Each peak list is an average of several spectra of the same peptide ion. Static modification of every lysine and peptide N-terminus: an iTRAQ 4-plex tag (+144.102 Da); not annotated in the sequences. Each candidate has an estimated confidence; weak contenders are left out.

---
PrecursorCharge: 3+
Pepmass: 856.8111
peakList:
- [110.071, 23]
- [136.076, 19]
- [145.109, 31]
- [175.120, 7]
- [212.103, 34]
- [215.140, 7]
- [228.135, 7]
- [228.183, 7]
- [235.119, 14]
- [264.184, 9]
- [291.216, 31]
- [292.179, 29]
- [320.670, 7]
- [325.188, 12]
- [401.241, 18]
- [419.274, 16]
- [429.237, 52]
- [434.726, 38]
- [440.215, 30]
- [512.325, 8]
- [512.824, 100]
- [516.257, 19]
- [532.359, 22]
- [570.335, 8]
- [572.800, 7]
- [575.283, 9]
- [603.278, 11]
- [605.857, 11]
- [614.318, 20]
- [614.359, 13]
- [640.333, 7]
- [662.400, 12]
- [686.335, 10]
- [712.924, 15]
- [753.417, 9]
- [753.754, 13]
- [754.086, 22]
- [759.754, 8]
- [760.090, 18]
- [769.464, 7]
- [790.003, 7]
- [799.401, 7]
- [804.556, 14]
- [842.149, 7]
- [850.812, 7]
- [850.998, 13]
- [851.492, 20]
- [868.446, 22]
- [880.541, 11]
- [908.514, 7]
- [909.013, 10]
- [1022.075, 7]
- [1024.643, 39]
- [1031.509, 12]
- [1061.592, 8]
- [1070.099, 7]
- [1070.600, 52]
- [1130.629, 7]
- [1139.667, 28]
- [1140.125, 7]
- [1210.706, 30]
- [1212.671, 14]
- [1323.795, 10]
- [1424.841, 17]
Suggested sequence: FHPNIDYLTLADGYKLQK (confidence 99%)
Modified residues: only the fixed ones; Chemical formula: C112[13C]9H186N27[15N]3O31; Theoretical neutral mass: 2567.4113 Da
Fragment ions: 110.071 is imm(H), 136.076 is imm(Y), 145.109 is tag ion, 212.103 is int PN, 215.140 is int LT, 228.135 is int NI, 235.119 is int HP, 264.184 is a1, 291.216 is y1, 292.179 is b1, 320.670 is b4²⁺, 325.188 is int PNI, 401.241 is a2, 419.274 is y2, 429.237 is b2, 434.726 is b6²⁺, 440.215 is int PNID, 512.824 is y6²⁺, 516.257 is b7²⁺, 532.359 is y3, 570.335 is y7²⁺, 572.800 is b8²⁺, 603.278 is int PNIDY, 605.857 is y8²⁺, 614.318 is b9-H2O²⁺, 640.333 is b4, 662.400 is y9²⁺, 712.924 is y10²⁺, 753.417 is b5, 759.754 is y17³⁺, 760.090 is y17³⁺ M+1, 769.464 is y11²⁺, 804.556 is y4, 850.812 is p-H2O³⁺, 850.998 is y12²⁺, 851.492 is y12²⁺ M+1, 868.446 is b6, 908.514 is y13²⁺, 909.013 is y13²⁺ M+1, 1022.075 is y15²⁺, 1024.643 is y6, 1031.509 is b7, 1061.592 is y16-H2O²⁺, 1070.600 is y16²⁺, 1139.667 is y7, 1210.706 is y8, 1323.795 is y9, 1424.841 is y10

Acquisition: Source organism: Plasmodium falciparum. Precursor fragmentation: HCD.